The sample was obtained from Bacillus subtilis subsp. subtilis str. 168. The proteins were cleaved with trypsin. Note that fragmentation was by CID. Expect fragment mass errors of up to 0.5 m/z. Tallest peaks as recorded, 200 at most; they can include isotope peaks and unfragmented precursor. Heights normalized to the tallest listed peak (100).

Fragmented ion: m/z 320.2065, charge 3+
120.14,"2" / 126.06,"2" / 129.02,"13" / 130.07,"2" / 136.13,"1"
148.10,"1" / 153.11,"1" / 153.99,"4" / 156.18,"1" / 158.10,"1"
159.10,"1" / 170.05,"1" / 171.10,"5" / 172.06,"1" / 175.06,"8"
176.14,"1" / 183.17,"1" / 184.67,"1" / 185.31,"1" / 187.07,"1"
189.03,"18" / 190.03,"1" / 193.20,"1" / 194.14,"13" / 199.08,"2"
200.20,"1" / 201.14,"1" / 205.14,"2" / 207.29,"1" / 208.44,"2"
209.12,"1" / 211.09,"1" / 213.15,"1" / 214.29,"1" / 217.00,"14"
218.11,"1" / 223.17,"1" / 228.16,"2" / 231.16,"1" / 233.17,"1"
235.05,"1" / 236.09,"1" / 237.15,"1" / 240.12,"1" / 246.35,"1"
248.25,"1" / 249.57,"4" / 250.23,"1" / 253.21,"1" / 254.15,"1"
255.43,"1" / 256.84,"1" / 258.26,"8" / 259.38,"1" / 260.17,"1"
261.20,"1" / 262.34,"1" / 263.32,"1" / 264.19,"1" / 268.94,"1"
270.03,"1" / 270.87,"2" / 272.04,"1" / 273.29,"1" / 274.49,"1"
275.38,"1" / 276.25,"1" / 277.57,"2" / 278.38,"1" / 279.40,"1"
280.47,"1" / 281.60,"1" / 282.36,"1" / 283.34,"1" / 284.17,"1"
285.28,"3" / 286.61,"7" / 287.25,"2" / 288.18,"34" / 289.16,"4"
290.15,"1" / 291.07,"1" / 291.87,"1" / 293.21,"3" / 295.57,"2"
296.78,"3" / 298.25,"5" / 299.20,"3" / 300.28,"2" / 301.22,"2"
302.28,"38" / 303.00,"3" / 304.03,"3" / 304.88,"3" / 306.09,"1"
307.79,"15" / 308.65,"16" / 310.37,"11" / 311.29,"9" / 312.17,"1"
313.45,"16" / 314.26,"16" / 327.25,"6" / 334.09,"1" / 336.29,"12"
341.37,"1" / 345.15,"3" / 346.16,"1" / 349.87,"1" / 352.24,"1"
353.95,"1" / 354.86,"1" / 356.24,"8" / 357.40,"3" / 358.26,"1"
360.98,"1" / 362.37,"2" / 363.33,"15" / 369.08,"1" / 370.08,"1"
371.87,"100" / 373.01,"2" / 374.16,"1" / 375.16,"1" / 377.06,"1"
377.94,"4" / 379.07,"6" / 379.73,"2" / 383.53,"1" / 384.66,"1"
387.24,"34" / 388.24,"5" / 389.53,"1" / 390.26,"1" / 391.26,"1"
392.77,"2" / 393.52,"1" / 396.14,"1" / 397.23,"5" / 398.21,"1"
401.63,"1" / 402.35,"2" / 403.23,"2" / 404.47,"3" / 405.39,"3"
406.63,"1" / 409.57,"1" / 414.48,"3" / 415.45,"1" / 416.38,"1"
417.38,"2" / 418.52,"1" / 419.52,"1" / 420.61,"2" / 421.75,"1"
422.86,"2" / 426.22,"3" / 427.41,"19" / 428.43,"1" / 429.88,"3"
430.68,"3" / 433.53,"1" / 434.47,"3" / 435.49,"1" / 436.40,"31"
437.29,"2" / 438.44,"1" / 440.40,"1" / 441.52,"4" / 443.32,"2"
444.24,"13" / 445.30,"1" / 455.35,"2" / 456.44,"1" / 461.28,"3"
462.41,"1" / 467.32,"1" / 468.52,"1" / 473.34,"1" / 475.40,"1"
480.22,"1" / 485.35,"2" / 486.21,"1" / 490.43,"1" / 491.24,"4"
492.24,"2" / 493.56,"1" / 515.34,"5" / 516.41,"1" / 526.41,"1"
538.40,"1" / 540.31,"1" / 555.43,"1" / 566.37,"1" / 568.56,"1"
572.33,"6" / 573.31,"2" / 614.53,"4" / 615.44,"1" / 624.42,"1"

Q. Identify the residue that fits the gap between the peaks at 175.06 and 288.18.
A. A residue mass of 113.08, that of leucine or isoleucine (L/I), matches the observed gap of 113.12.

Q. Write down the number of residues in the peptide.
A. The peptide is 8 residues long.

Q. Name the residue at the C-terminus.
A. That is arginine (R).

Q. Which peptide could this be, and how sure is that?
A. {"SEKVKVLR": 0.99}

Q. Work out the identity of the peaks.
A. y1+ at 175.06, y2+ at 288.18, y3+ at 387.24, y3++ at 194.14, y4+ at 515.34, y5++ at 307.79, y6++ at 371.87, y7++ at 436.40, b2+ at 217.00, b3+ at 345.15, b4+ at 444.24, b5+ at 572.33, b6++ at 336.29, y7-H2O++ at 427.41, a2+ at 189.03, precursor-H2O+++ at 314.26, y3+ 13C at 388.24, b4+ 13C at 445.30, y4+ 13C at 516.41, b5+ 13C at 573.31

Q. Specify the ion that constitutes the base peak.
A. Identity of m/z 371.87: y6++ - the last 6 residues (KVKVLR), charge 2+.

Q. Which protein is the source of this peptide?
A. Glucose-6-phosphate 1-dehydrogenase (zwf, P54547), residues 264 to 271.